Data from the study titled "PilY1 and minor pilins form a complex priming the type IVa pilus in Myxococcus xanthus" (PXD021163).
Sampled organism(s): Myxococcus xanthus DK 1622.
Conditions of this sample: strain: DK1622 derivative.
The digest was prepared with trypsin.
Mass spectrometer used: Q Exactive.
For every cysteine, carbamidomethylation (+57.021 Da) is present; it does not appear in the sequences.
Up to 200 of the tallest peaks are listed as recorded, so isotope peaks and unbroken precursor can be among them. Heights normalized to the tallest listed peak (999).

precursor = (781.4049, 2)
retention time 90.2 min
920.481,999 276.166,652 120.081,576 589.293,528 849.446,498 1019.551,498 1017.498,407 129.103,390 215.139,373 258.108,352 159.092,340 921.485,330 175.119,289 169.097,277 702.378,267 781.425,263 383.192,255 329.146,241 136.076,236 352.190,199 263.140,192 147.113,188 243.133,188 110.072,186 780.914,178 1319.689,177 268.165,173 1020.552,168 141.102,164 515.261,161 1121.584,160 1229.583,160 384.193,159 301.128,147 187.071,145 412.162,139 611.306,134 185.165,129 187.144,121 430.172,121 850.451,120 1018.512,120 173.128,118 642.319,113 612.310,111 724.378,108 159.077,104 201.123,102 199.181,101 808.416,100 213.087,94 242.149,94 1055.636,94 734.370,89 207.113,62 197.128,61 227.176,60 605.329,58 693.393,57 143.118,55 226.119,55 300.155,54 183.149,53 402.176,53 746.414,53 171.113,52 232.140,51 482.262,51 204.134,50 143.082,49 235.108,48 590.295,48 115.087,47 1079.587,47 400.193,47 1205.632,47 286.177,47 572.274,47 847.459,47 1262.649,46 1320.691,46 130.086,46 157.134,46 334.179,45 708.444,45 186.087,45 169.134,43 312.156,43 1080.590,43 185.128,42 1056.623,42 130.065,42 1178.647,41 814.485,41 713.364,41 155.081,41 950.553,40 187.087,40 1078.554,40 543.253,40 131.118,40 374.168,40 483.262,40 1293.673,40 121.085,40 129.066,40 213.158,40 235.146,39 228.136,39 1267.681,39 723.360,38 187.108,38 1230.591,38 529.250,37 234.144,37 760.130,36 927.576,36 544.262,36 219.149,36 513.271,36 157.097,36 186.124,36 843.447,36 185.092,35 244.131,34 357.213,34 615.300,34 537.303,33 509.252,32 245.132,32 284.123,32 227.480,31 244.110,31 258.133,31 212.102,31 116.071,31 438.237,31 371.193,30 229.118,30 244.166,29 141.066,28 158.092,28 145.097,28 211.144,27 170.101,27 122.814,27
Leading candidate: LEGGWVAFLPTDTR, probability 99%
Error: +1.0 ppm; Intensity explained: 44%; Bond coverage: 10 of 13; Protein: Heavy metal efflux transporter, RND family, MFP subunit (MXAN_0984, Q1DDM8); Residues: 331-344; Protein's organism: Myxococcus xanthus; Residues the ladder does not order: L1-E2, P10-D12
Explained peaks:
175.119: y1
276.166: y2
589.293: y5
702.378: y6
849.446: y7
920.481: y8
1019.551: y9
1205.632: y10
1262.649: y11
243.133: b2
300.155: b3
543.253: b5
642.319: b6
713.364: b7
158.092: y1-NH3
374.168: y3-NH3
215.139: a2
515.261: a5
143.118: int. VA-CO
159.077: int. EG-CO
171.113: int. VA
183.149: int. LP-CO
187.071: int. EG
211.144: int. LP
244.110: int. GW
301.128: int. GGW
430.172: int. EGGW
120.081: F immonium
159.092: W immonium
121.085: F immonium M+1
590.295: y5 M+1
850.451: y7 M+1
921.485: y8 M+1
1020.552: y9 M+1